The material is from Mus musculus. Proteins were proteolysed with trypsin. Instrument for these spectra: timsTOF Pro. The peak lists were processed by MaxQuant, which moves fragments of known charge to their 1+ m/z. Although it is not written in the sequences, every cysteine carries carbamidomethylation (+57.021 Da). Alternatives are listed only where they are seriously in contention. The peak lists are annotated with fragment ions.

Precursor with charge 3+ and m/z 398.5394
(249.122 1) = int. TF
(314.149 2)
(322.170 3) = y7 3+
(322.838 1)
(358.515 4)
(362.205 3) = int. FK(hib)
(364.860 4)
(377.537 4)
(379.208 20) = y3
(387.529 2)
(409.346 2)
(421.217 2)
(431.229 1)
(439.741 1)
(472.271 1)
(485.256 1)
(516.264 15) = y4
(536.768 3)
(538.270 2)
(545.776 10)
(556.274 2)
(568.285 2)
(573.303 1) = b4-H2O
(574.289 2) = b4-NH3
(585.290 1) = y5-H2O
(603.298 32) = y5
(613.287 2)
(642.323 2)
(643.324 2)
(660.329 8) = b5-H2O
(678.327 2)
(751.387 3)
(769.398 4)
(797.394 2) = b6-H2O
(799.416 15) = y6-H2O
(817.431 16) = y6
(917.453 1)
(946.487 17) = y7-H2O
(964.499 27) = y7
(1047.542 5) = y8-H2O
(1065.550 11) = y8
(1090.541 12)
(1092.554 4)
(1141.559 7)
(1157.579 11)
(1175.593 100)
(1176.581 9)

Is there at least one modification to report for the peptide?
Yes, the peptide has hydroxyisobutyrylation on K4.

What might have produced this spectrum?
QTFK(hib)SHFGR
Posterior probability: 90%